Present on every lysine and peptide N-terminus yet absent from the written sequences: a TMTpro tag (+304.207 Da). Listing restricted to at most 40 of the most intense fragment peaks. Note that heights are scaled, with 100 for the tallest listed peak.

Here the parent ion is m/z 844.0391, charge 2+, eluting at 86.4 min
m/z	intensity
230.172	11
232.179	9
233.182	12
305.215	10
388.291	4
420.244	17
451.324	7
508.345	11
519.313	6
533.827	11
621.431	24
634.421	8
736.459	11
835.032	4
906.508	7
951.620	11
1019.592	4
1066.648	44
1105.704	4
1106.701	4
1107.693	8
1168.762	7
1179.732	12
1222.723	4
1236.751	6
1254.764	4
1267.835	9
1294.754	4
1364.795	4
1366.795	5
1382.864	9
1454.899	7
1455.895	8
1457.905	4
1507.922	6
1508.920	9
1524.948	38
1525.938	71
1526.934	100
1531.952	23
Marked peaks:
451.324	y1 +K
508.345	y2 +G
621.431	y3 +L
736.459	y4 +D
1168.762	y5 +K
1267.835	y6 +V
634.421	y6²⁺
420.244	b1 +D
519.313	b2 +V
951.620	b3 +K
1066.648	b4 +D
533.827	b4²⁺
1179.732	b5 +L
1236.751	b6 +G
835.032	precursor-H2O²⁺
305.215	cleaved tag
Leading candidate: DVKDLGK, firm, 99%
Monoisotopic mass: 1686.0498 Da
Share of listed intensity explained: 35%
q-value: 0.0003
Observed mass: 1686.064 Da
Residues the ladder does not order: none

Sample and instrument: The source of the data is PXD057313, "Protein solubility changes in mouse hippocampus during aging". Organism(s): Mus musculus. Sample details: run type: fraction series; material: hippocampus; fraction: 1. The protease used was trypsin. Note that the data were acquired on Orbitrap Exploris 480 with HCD fragmentation.